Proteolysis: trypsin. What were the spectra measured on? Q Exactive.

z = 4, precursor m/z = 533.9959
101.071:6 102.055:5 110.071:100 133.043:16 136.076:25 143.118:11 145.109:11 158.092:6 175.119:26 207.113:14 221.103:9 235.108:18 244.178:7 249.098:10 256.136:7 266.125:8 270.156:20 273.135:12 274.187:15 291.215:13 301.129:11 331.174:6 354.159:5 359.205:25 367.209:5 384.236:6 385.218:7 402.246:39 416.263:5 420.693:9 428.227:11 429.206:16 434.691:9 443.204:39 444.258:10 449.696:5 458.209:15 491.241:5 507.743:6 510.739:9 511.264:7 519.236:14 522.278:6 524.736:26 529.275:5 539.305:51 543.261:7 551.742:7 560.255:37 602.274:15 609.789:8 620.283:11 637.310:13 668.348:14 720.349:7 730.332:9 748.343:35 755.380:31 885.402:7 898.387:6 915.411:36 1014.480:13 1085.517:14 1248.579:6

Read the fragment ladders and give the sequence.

The precursor's neutral mass is 2131.954 Da, given m/z 533.9959 and charge 4+.

Start at 19.018 (water plus a proton) and follow the y series from the C-terminus:
y1 175.119: +156.101 = R
y2 274.187: +99.068 = V
y3 402.246: +128.059 = Q
y4 539.305: +137.059 = H
y5 668.348: +129.043 = E
y6 755.380: +87.032 = S
y7 915.411: +160.031 = C(+57.02)
y8 1014.480: +99.069 = V
y9 1085.517: +71.037 = A
y10 1248.579: +163.062 = Y
Spacing between the final y ion and MH+: 884.38 = an unresolved gap

Reading the b ions from the N-terminus, with a proton (1.007) as the start:
b1 244.178: +243.171 = V with the terminal +144.10
b2 359.205: +115.027 = D
b3 519.236: +160.031 = C(+57.02)
b4 620.283: +101.047 = T
b5 748.343: +128.060 = Q
b6 885.402: +137.059 = H

The peptide matched here is [iTRAQ4plex]-VDC[Carbamidomethyl]TQHYAVC[Carbamidomethyl]SEHQVR; its mass is calculated as 2131.965 Da.

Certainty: secure, 99%
Fragment matches: y1 = 175.119, y2 = 274.187, y3 = 402.246, y4 = 539.305, y4++ = 270.156, y5 = 668.348, y6 = 755.380, y7 = 915.411, y7++ = 458.209, y8 = 1014.480, y8++ = 507.743, y9 = 1085.517, y9++ = 543.261, y10 = 1248.579, b1 = 244.178, b2 = 359.205, b3 = 519.236, b4 = 620.283, b5 = 748.343, b6 = 885.402, b6++ = 443.204, b7++ = 524.736, b8++ = 560.255, b9++ = 609.789, y1-NH3 = 158.092, y3-H2O = 384.236, y3-NH3 = 385.218, y4-NH3 = 522.278, y7-NH3 = 898.387, y7-NH3++ = 449.696, b4-H2O = 602.274, b5-H2O = 730.332, b6-NH3++ = 434.691, b8-NH3++ = 551.742, a3 = 491.241, a5 = 720.349, int. YA-CO = 207.113, int. YA = 235.108, int. QH = 266.125, int. HY-CO = 273.135, int. HY = 301.129, immonium Q = 101.071, immonium E = 102.055, immonium H = 110.071, immonium C(cam) = 133.043, immonium Y = 136.076, intact tag = 145.109